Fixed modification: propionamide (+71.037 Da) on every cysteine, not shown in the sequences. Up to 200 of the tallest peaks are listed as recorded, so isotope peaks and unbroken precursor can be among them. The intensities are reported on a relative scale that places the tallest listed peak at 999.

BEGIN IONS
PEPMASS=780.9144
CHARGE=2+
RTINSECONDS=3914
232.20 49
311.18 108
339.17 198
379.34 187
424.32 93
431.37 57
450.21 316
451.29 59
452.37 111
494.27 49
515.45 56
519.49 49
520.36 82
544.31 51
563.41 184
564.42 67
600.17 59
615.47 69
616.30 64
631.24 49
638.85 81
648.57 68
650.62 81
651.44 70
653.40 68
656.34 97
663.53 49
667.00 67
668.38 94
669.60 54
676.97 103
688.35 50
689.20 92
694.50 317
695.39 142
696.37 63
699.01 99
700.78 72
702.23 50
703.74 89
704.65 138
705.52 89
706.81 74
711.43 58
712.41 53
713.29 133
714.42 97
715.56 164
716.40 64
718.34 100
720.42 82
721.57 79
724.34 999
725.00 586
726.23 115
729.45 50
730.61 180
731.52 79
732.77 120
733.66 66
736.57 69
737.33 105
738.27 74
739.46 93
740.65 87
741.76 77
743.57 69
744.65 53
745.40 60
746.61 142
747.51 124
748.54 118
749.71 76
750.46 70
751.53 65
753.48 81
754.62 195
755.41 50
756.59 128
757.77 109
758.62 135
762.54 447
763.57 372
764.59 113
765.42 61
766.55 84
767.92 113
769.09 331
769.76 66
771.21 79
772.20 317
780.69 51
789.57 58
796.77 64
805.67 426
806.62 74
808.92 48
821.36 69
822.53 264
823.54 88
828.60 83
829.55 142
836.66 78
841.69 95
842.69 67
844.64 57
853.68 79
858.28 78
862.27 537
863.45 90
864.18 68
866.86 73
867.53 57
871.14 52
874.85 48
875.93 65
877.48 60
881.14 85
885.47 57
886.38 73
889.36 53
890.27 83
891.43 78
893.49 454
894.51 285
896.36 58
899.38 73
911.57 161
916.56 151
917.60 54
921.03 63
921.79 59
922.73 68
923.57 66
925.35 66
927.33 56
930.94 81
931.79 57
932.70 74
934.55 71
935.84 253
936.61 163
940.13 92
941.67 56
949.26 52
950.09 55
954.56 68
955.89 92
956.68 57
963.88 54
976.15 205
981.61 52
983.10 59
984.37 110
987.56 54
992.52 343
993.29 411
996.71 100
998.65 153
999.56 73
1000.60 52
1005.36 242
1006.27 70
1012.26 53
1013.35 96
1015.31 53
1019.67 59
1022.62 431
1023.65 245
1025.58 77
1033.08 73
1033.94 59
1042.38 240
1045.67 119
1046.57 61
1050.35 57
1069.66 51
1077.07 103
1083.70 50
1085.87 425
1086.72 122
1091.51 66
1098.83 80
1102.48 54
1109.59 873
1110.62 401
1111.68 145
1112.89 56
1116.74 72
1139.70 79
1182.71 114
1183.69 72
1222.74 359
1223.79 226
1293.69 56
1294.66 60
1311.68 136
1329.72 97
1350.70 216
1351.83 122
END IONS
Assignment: LPGALSEAQMLAFGR (99%)
Modifications: none; Bond coverage: 13 of 14; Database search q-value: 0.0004; Precursor neutral mass: 1559.814 Da
Peak annotations: {"232.20": "y(2)", "379.34": "y(3)", "450.21": "y(4)", "563.41": "y(5)", "694.50": "y(6)", "822.53": "y(7)", "893.49": "y(8)", "1022.62": "y(9)", "1109.59": "y(10)", "1222.74": "y(11)", "1293.69": "y(12)", "1350.70": "y(13)", "724.34": "y(14)^2", "339.17": "b(4)", "452.37": "b(5)", "668.38": "b(7)", "739.46": "b(8)", "867.53": "b(9)", "998.65": "b(10)", "1182.71": "b(12)", "1329.72": "b(13)", "981.61": "b(10)-17", "1311.68": "b(13)-18", "424.32": "a(5)", "772.20": "prec-18^2", "451.29": "y(4) iso1", "564.42": "y(5) iso1", "695.39": "y(6) iso1", "823.54": "y(7) iso1", "894.51": "y(8) iso1", "999.56": "b(10) iso1", "1023.65": "y(9) iso1", "1110.62": "y(10) iso1", "1183.69": "b(12) iso1", "1223.79": "y(11) iso1", "1351.83": "y(13) iso1"}

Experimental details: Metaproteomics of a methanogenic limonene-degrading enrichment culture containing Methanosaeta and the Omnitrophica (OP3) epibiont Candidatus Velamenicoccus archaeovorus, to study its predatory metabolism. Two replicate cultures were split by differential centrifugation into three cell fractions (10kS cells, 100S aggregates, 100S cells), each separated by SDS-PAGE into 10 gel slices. Recorded for this sample: run type: fraction series; organism: Methanosaeta and Candidatus Velamenicoccus archaeovorus (enrichment culture); material: cells; medium: methanogenic medium with limonene as carbon source; fraction: gel slice 01. Enzyme: trypsin. Note that the data were acquired on LTQ Orbitrap Velos with CID fragmentation. Fragments were measured at unit resolution, so match them within 0.5 m/z.